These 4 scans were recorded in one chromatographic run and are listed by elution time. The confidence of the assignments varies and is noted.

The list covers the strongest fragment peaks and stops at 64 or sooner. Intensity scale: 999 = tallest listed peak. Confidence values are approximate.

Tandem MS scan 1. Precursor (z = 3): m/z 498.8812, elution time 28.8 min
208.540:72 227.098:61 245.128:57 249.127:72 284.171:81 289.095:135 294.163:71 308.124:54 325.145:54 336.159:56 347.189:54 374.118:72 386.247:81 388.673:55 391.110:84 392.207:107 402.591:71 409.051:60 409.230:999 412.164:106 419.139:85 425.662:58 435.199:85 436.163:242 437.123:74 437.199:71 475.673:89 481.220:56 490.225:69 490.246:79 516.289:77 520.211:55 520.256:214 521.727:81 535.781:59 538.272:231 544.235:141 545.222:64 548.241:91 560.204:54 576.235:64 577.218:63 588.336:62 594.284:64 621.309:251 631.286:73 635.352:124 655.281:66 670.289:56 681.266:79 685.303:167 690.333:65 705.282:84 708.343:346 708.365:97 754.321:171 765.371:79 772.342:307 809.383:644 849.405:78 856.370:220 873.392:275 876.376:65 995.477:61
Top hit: C(+57.02)QFWTSM(+15.99)EPHR 0.99
Modified residues: carbamidomethylation on C1 and oxidation on M7 | Cleavages seen: 7 of 10
Ions assigned: 289.095 is b2; 392.207 is y3-NH3; 409.230 is y3; 419.139 is b3-NH3; 435.199 is FWT internal; 436.163 is b3; 437.199 is y7^2+; 520.256 is y4-H2O; 521.727 is y8-NH3^2+; 538.272 is y4; 621.309 is y5-CH4SO; 685.303 is y5; 705.282 is b5-H2O; 708.343 is y6-CH4SO; 754.321 is y6-H2O; 772.342 is y6; 809.383 is y7-CH4SO; 856.370 is y7-NH3; 873.392 is y7

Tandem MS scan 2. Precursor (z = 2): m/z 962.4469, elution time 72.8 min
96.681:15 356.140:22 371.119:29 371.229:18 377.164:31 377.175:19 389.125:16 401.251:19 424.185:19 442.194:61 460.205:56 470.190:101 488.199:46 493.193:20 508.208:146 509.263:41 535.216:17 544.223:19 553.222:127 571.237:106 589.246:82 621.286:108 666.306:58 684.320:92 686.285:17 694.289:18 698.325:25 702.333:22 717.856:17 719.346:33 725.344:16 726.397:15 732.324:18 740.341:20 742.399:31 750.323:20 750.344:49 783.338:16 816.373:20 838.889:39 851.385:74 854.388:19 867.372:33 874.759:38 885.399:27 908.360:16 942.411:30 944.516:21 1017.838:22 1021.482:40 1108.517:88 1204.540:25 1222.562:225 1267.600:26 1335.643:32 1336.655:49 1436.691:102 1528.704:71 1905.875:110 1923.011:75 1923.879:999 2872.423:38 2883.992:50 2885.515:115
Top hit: EGDSVTINSGLTEIMDDK 0.50; or EGDSVTLNSGLTEIMDDK 0.50
Ions assigned for the first candidate: 371.119 is b4-H2O; 377.164 is y3; 389.125 is b4; 460.205 is a5; 470.190 is b5-H2O; 488.199 is b5; 508.208 is y4; 571.237 is b6-H2O; 589.246 is b6; 621.286 is y5; 684.320 is b7-H2O; 702.333 is b7; 732.324 is y6-H2O; 750.344 is y6; 816.373 is b8; 851.385 is y7; 885.399 is b9-H2O; 942.411 is b10-H2O; 1021.482 is y9; 1108.517 is y10; 1204.540 is y11-H2O; 1222.562 is y11; 1335.643 is y12; 1336.655 is y12 iso1; 1436.691 is y13; 1923.879 is precursor

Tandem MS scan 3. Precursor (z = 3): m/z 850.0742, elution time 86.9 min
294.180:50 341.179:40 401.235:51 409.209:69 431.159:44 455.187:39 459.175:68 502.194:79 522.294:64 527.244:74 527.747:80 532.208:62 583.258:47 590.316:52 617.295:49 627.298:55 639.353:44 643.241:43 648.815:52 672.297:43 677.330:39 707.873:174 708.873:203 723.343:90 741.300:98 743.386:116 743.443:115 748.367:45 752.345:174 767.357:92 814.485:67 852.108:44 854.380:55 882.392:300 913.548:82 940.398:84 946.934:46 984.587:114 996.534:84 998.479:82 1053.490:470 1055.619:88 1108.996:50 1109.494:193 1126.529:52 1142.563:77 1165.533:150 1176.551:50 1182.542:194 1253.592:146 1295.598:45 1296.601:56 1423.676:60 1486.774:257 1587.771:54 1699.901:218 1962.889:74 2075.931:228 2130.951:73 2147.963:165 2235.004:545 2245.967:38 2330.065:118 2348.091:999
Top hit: TVLSANAEHMAQIEGLMDDIDFK 0.99
Modified residues: none | Cleavages seen: 13 of 22
Ions assigned: 294.180 is y2; 401.235 is b4; 409.209 is y3; 459.175 is DDID internal; 522.294 is y4; 527.244 is y9^2+; 527.747 is b10^2+; 583.258 is y10-NH3^2+; 627.298 is b12^2+; 639.353 is b7-H2O; 748.367 is b14^2+; 752.345 is y6; 1053.490 is y9; 1108.996 is y20-H2O^2+; 1109.494 is y20-NH3^2+; 1165.533 is y21-H2O^2+; 1182.542 is y10; 1253.592 is b12; 1295.598 is y11; 1296.601 is y11 iso1; 1423.676 is y12; 1962.889 is y17; 2130.951 is y19-NH3; 2147.963 is y19; 2235.004 is y20; 2330.065 is y21-H2O; 2348.091 is y21
Probable second peptide in the scan: ITAPDM(+15.99)AAVAGAANVAIK [z=2] - 743.443 is y8; 913.548 is y10; 984.587 is y11; 1055.619 is y12

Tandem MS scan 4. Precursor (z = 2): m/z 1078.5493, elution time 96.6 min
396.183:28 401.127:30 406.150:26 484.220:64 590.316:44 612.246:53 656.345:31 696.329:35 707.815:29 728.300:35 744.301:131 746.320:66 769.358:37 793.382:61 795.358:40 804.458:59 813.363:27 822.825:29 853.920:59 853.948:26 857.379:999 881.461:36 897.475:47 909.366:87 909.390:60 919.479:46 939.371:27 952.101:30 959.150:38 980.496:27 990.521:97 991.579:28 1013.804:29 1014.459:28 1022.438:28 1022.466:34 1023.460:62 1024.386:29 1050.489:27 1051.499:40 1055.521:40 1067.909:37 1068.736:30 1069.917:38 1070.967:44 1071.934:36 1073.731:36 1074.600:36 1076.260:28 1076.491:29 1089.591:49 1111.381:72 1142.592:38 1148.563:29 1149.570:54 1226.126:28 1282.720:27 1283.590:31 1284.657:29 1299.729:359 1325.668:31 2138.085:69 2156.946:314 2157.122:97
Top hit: (-17.03)-QGGLGSM(+15.99)NIPLVADLTQSISR 0.90
Modified residues: cyclisation to pyroglutamate on the N-terminus and oxidation on M7 | Cleavages seen: 8 of 20
Ions assigned: 396.183 is b5; 590.316 is y5; 612.246 is b7-H2O; 744.301 is b8; 793.382 is b9-CH4SO; 804.458 is y7; 857.379 is b9; 919.479 is y8; 990.521 is y9; 1050.489 is b11-NH3; 1089.591 is y10; 1148.563 is b12-H2O; 1149.570 is b12-NH3; 1282.720 is y12-NH3; 1299.729 is y12

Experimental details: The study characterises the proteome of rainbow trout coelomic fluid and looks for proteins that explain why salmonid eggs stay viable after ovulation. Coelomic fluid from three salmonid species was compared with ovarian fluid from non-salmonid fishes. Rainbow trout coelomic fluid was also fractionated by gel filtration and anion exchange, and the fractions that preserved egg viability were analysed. Digestion of the proteins employed trypsin. Recorded on timsTOF Pro.